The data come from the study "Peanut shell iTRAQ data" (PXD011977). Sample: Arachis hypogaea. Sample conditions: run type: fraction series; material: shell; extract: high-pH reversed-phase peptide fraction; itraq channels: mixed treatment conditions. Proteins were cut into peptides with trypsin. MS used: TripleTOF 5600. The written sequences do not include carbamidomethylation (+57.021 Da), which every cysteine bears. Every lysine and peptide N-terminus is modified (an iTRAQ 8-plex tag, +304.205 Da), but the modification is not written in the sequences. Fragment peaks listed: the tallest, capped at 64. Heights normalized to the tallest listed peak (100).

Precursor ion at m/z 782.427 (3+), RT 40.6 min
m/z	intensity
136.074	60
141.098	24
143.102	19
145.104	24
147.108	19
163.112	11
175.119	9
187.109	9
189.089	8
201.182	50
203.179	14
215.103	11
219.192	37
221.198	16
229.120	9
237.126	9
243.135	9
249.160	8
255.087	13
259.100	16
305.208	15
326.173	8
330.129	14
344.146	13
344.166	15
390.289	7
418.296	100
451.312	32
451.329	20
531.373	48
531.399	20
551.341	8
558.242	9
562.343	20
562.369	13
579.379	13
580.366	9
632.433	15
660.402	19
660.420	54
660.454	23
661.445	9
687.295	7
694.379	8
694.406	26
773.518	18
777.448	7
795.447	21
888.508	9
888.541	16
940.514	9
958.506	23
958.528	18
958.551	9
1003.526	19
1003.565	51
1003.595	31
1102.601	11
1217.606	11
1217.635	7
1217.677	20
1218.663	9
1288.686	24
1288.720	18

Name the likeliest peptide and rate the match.
LLELDDVDAVYTDQK [very high]

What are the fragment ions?
418.30  b1
136.07  imm(Y)
660.42  b3
1003.57  b6
531.37  b2
451.31  y1
694.41  y3
1288.69  b9
958.51  y5
795.45  y4
1217.68  b8
562.34  y2-17
773.52  b4
888.54  b5
632.43  a3
330.13  internal DDV
579.38  y2
344.15  internal LDD
215.10  internal DV
243.14  internal LE
187.11  internal DV-28
940.51  y5-18
777.45  y4-18

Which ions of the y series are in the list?
y1, y2, y3, y4 and y5.

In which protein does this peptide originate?
Transcriptional regulatory protein (Ahy_A10g048250, A0A445B4S9), residues 309 to 323 (other genes whose proteins hold it: 1).

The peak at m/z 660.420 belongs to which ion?
It is b3 at m/z 660.420: the first 3 residues (LLE), charge 1+.